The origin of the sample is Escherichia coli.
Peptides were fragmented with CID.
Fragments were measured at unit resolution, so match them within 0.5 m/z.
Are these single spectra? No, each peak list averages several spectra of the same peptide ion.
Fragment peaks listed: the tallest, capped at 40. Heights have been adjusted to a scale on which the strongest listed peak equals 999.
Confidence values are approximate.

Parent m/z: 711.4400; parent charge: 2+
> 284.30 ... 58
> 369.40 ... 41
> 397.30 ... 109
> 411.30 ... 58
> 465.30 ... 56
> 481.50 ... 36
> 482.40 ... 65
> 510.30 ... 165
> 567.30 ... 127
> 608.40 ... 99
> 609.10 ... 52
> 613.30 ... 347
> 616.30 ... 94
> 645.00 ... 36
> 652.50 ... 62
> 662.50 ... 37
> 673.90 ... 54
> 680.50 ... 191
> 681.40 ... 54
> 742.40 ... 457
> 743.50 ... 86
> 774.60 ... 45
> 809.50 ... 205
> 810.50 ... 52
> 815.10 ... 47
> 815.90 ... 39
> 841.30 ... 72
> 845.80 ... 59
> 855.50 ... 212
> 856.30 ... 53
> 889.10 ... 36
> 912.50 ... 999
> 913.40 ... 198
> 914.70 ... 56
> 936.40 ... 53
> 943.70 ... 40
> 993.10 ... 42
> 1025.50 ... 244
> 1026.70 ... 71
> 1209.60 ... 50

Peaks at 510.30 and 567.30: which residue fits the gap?
The residue mass of glycine (G) is 57.02, which matches the gap of 57.00.

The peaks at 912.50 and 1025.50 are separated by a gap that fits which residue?
Peak-to-peak difference 113.00; matches leucine or isoleucine (L/I), residue mass 113.08.

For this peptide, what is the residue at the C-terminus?
R, that is, arginine.

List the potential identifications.
LVALLGIEPLLDR, 99%

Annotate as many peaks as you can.
613.30 y_5
742.40 y_6
855.50 y_7
912.50 y_8
1025.50 y_9
1209.60 y_11
284.30 b_3
397.30 b_4
510.30 b_5
567.30 b_6
680.50 b_7
809.50 b_8
662.50 b_7-H2O
369.40 a_4
482.40 a_5
652.50 a_7
681.40 b_7 isotope
743.50 y_6 isotope
810.50 b_8 isotope
913.40 y_8 isotope
1026.70 y_9 isotope

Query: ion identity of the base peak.
The annotation at m/z 912.50 is y_8, which stands for the last 8 residues (GIEPLLDR), charge 1+.